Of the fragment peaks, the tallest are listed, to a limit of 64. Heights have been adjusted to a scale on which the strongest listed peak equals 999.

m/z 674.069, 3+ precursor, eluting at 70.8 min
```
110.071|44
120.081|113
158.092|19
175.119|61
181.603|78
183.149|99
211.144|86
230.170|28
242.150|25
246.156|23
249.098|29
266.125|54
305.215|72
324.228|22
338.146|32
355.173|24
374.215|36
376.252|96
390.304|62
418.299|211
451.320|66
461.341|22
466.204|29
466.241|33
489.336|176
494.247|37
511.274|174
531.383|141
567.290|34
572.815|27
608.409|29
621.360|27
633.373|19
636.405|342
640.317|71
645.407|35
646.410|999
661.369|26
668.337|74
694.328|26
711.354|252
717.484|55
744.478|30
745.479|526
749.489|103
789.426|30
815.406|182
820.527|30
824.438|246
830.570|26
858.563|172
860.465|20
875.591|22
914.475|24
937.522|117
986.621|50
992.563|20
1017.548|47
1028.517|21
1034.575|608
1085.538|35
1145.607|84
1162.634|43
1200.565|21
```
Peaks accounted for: immonium H (110.071), y1-NH3 (158.092), y1 (175.119), int PL-CO (183.149), int PL (211.144), int LQ (242.150), y2 (246.156), int HQ (266.125), tag ion (305.215), int PLI (324.228), int AEH (338.146), y3 (374.215), a1 (390.304), b1 (418.299), int AEHQ (466.204), y4-NH3 (494.247), y4 (511.274), b2 (531.383), y10-H2O 2+ (572.815), y5 (640.317), b3 (646.410), int PLIAEH (661.369), y6-NH3 (694.328), y6 (711.354), a4 (717.484), b4 (745.479), y7 (824.438), a5 (830.570), b5 (858.563), y8 (937.522), b6 (986.621), y9-NH3 (1017.548), y9 (1034.575), y10-NH3 (1145.607), y10 (1162.634)
Interpretation: [+304.2071]-LIDVLQPLIAEHQAR
Confidence: very strong, 99%
Alternatives: nothing close
Modified residues: a TMTpro tag on the N-terminus
Molecular formula: C85[13C]7H155N23[15N]2O25
Explained intensity: 72%
Cleavages seen: 14 of 14
Protein's organism: Mus musculus
Peptide ends: one end was not made by the enzyme

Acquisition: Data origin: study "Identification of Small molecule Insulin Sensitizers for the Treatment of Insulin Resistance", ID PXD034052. Species sampled: Mus musculus. The sample: multiplex: pooled TMTpro-16plex channels of mixed experimental conditions. The digest was prepared with trypsin. Acquired on Orbitrap Eclipse with HCD.